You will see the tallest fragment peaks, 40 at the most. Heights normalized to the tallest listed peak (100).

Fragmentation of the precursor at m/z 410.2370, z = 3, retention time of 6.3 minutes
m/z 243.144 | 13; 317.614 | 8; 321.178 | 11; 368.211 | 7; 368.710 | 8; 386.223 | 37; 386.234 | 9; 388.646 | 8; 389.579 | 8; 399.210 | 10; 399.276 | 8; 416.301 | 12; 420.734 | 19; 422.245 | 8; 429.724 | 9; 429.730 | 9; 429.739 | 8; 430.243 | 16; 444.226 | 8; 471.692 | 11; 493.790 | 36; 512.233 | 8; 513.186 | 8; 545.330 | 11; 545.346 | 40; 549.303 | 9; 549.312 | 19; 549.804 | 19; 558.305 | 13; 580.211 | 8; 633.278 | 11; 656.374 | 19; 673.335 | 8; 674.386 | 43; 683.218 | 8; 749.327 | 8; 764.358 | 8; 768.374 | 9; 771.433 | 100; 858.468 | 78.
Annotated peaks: 416.301 -> y3; 545.346 -> y4; 674.386 -> y5; 771.433 -> y6; 386.223 -> y6^2; 858.468 -> y7; 429.739 -> y7^2; 493.790 -> y8^2; 558.305 -> y9^2; 399.276 -> y3-17; 656.374 -> y5-18; 420.734 -> y7-18^2; 549.303 -> y9-18^2
ID: LEKSPEEIKR, probability 0.99
PTMs: none | Calculated monoisotopic mass: 1227.6823 Da | Matched intensity: 61% | Bonds covered: 7 of 9 | Protein: 3-mercaptopyruvate sulfurtransferase (Mpst, Q99J99) | Species: Mus musculus

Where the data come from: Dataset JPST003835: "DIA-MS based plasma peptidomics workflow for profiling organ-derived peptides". The sample derives from Mus musculus. Sample conditions: material: liver; extract: endogenous peptide extract. The peptides under study were measured in the absence of a protease digestion step. The data come from timsTOF HT.